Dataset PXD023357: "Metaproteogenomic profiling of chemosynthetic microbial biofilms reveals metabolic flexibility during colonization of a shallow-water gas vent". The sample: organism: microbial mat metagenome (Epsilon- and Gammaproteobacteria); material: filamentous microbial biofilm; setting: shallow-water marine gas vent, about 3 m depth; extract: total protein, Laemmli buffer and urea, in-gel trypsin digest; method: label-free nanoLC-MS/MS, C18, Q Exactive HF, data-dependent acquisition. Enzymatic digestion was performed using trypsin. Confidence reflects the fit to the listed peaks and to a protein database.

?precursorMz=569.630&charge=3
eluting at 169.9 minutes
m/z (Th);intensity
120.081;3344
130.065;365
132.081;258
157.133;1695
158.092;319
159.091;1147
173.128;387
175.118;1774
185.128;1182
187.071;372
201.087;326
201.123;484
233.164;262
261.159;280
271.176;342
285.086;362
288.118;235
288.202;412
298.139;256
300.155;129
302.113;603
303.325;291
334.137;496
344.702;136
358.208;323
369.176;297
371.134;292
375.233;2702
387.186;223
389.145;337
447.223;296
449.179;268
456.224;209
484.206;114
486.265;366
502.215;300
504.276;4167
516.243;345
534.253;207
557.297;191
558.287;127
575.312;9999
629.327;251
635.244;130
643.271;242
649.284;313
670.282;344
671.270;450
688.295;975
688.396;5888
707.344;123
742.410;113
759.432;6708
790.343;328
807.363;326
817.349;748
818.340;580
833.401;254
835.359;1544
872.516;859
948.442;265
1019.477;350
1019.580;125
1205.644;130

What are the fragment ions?
575.312 is y5, 759.432 is y7, 688.396 is y6, 504.276 is y4, 120.081 is imm(F), 375.233 is y3, 175.118 is y1, 157.133 is LA-28 internal, 835.359 is b7, 185.128 is LA internal, 159.091 is imm(W), 688.295 is b6, 872.516 is y8, 817.349 is b7-18, 302.113 is b2, 334.137 is GEF internal, 201.123 is SL internal, 288.202 is y2, 173.128 is SL-28 internal, 187.071 is GE internal, 486.265 is y4-18, 1019.477 is b9, 670.282 is b6-18, 271.176 is y2-17, 389.145 is b3, 807.363 is a7, 201.087 is AE internal, 358.208 is y3-17, 158.092 is y1-17, 447.223 is LGEF internal, 371.134 is b3-18, 261.159 is FL internal, 948.442 is b8, 233.164 is FL-28 internal, 288.118 is AES internal, 387.186 is SLGE internal, 557.297 is y5-18, 344.702 is y6^2, 1205.644 is y11, 300.155 is LGE internal, 558.287 is y5-17, 1019.580 is y9, 742.410 is y7-17

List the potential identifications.
WDSLGEFLALAESLR (0.99)

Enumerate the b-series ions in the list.
b2, b3, b6, b7, b8 and b9.

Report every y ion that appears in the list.
y1, y2, y3, y4, y5, y6, y7, y8, y9 and y11.

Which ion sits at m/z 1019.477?
The peak at m/z 1019.477 is b9: the first 9 residues (WDSLGEFLA), charge 1+.

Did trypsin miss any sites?
No site was missed.